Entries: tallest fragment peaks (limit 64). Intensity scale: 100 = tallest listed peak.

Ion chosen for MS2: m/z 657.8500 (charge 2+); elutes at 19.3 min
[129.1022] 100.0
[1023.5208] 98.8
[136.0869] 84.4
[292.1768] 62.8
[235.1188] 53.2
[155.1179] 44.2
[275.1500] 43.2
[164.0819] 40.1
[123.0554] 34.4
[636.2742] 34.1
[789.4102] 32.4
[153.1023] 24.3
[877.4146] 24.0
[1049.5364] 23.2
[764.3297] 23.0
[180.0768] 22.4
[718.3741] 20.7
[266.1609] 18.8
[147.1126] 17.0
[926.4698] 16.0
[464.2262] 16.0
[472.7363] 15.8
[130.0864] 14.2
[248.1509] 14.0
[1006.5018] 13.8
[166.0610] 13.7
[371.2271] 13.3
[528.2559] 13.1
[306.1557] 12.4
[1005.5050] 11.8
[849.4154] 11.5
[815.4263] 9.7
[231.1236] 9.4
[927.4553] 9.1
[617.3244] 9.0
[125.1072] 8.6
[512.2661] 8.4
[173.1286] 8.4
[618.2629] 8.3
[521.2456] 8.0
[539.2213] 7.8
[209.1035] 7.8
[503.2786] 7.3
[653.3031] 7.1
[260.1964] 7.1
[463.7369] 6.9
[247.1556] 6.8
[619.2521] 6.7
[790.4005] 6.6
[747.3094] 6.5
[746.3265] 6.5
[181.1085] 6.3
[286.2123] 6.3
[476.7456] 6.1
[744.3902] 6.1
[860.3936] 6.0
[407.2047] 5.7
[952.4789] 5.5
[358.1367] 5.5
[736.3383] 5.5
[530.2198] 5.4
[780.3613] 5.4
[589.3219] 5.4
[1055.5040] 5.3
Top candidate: [+26.0157]-HKPHATNDQLK (90%)
Modifications: an acetaldehyde adduct on the N-terminus; Mass error: +1.1 ppm; Explained intensity: 65%; Stretches of unproven order: none
Peak labels: y1-H2O at 129.1022 | y1-NH3 at 130.0864 | a1 at 136.0869 | y1 at 147.1126 | b1 at 164.0819 | int HA-CO at 181.1085 | int HA at 209.1035 | int PH at 235.1188 | y2 at 260.1964 | b2-NH3 at 275.1500 | b2 at 292.1768 | int PHA at 306.1557 | int NDQ at 358.1367 | y3-NH3 at 371.2271 | int PHAT at 407.2047 | y8²⁺ at 463.7369 | b8²⁺ at 464.2262 | y4 at 503.2786 | y9²⁺ at 512.2661 | int PHATN at 521.2456 | b9²⁺ at 528.2559 | y5 at 617.3244 | int PHATND at 636.2742 | y6 at 718.3741 | y7 at 789.4102 | y8 at 926.4698 | y9-H2O at 1005.5050 | y9-NH3 at 1006.5018 | y9 at 1023.5208 | b9 at 1055.5040

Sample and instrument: Protein cleavage by trypsin. Acquisition was done on Q Exactive.